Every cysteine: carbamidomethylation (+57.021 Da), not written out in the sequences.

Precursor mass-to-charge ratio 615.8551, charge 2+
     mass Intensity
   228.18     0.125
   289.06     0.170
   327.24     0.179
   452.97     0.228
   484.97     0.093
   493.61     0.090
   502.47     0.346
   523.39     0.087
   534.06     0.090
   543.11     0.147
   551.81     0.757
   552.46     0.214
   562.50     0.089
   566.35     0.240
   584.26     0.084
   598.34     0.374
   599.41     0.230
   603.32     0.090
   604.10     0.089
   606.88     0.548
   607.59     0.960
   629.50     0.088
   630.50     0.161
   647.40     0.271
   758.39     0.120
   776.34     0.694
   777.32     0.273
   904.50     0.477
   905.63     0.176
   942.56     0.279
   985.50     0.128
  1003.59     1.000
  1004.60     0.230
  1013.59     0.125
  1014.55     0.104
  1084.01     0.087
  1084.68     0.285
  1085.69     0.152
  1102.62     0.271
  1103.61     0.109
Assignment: KVVKEQTEAAK
Confidence in the match: 0.99
Runners-up: nothing close
PTMs: none
Molecular formula: C53H95N15O18
Theoretical neutral mass: 1229.6980 Da
Bond coverage: 8 of 10
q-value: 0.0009
Precursor neutral mass: 1229.696 Da
Assignments:
- 228.18: b(2)
- 327.24: b(3)
- 452.97: y(8)++
- 502.47: y(9)++
- 551.81: y(10)++
- 566.35: b(5)-H2O
- 584.26: b(5)
- 606.88: p-H2O++
- 647.40: y(6)
- 758.39: y(7)-H2O
- 776.34: y(7)
- 777.32: y(7) 13C
- 904.50: y(8)
- 905.63: y(8) 13C
- 942.56: b(8)
- 1003.59: y(9)
- 1004.60: y(9) 13C
- 1013.59: b(9)
- 1084.68: b(10)
- 1085.69: b(10) 13C
- 1102.62: y(10)
- 1103.61: y(10) 13C

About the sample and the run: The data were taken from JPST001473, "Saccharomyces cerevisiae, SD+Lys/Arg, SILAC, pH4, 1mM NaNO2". The sample derives from Saccharomyces cerevisiae. Conditions of this sample: material: whole cells; medium: SD medium pH 4.0 with arginine and lysine; time: 1 h; extract: SDS-PAGE gel slice, trypsin digest; silac mix: light untreated control and heavy 1 mM NaNO2. Digested with trypsin. The measurements used LTQ Orbitrap as the mass spectrometer and CID for fragmentation. Low-resolution MS/MS; allow 0.5 m/z on fragment masses.